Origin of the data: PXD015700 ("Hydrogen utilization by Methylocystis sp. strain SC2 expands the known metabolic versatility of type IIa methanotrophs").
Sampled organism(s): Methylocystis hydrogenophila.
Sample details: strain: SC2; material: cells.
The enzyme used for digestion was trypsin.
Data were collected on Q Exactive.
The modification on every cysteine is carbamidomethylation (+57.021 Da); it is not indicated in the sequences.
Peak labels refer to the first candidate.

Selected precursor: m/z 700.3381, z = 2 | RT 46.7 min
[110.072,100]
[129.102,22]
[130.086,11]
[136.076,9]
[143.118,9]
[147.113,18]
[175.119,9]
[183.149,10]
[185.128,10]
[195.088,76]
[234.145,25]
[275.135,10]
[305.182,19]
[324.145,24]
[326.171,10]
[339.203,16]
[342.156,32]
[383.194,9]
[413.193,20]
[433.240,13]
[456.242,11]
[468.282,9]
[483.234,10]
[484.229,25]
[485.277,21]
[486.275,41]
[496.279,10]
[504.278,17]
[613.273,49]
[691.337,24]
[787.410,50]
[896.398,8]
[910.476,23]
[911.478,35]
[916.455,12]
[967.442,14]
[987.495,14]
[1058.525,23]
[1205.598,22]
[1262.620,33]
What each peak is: 147.113 y1 +K, 234.145 y2 +S, 305.182 y3 +A, 433.240 y4 +Q, 504.278 y5 +A, 787.410 y7 +PW, 916.455 y8 +E, 987.495 y9 +A, 1058.525 y10 +A, 1205.598 y11 +F, 1262.620 y12 +G, 195.088 b2 +HG, 342.156 b3 +F, 413.193 b4 +A, 484.229 b5 +A, 613.273 b6 +E, 896.398 b8 +PW, 967.442 b9 +A, 129.102 y1-H2O, 130.086 y1-NH3, 324.145 b3-H2O, 691.337 prec-H2O(2+), 483.234 int PWAQ, 110.072 immonium H
Peptide matches: {"HGFAAEPWAQASK": "99%"}
Modifications: none
Calculated monoisotopic mass: 1398.6680 Da
Precursor mass error: -4.6 ppm
Explained intensity: 73%
Backbone bonds with an ion: 11 of 12
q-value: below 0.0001
From protein: Methylmalonyl-CoA mutase (EHO51_09780, A0A3G8M5I1)
Measured neutral mass: 1398.662 Da